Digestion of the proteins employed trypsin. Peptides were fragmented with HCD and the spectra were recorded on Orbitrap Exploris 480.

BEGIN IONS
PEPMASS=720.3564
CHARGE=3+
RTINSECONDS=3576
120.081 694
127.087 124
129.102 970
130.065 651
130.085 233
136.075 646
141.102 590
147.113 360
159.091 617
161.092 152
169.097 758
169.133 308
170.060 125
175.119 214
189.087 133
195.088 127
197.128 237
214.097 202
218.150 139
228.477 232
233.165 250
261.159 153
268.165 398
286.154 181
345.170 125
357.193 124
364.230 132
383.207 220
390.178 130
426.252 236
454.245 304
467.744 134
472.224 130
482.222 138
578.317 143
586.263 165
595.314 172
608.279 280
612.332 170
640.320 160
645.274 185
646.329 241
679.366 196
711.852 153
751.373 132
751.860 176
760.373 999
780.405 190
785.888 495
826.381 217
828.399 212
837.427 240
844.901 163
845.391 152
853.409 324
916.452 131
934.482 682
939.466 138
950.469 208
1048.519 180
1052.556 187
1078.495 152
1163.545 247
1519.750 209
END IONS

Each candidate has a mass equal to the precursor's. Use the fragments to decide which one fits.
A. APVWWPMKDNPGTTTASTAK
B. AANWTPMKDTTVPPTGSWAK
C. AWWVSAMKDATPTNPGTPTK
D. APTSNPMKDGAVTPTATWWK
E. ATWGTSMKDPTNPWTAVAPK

The answer is APVWWPMKDNPGTTTASTAK, option A.

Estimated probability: 99%
Peak labels: 129.10 is y1-H2O; 130.09 is y1-NH3; 141.10 is a2; 147.11 is y1; 159.09 is imm(W); 161.09 is internal ST-CO; 169.10 is b2; 169.13 is internal PV-CO; 189.09 is internal ST; 197.13 is internal PV; 218.15 is y2; 268.17 is b3; 286.15 is internal VW; 357.19 is internal PMK; 383.21 is internal PVW; 426.25 is a4; 454.25 is b4; 467.74 is y10^2; 472.22 is internal PMKD; 578.32 is y6; 586.26 is internal PMKDN; 612.33 is a5; 640.32 is b5; 646.33 is y13^2; 679.37 is y7; 711.85 is y14^2; 751.37 is y15-H2O^2; 751.86 is y15-NH3^2; 760.37 is y15^2; 780.41 is y8; 837.43 is y9; 844.90 is y16-NH3^2; 853.41 is y16^2; 934.48 is y10; 1048.52 is y11; 1163.55 is y12; 1519.75 is y15